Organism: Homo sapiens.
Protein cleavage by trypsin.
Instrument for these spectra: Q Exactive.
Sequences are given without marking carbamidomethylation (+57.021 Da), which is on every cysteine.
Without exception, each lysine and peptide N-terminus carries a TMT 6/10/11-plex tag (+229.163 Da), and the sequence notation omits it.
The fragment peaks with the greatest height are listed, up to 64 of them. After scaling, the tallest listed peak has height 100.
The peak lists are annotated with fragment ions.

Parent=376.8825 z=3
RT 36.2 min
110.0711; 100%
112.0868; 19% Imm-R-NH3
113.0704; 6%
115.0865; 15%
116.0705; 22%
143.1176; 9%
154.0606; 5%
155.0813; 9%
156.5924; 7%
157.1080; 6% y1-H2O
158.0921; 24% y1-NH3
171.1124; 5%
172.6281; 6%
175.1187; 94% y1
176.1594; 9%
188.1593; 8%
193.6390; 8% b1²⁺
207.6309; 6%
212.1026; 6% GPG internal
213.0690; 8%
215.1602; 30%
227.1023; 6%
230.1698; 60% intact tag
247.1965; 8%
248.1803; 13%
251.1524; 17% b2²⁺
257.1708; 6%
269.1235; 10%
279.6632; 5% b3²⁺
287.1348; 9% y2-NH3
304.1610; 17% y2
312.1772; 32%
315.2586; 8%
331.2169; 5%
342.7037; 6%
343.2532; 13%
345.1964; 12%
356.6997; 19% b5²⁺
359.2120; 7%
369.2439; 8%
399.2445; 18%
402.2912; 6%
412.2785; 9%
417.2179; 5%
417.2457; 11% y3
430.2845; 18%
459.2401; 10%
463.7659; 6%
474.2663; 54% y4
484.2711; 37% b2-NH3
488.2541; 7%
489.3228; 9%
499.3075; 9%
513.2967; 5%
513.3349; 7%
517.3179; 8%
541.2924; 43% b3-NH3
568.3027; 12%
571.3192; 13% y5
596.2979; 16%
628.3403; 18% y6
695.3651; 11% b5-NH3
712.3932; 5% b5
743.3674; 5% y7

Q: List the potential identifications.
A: RDGPGLER
Reliability: 0.99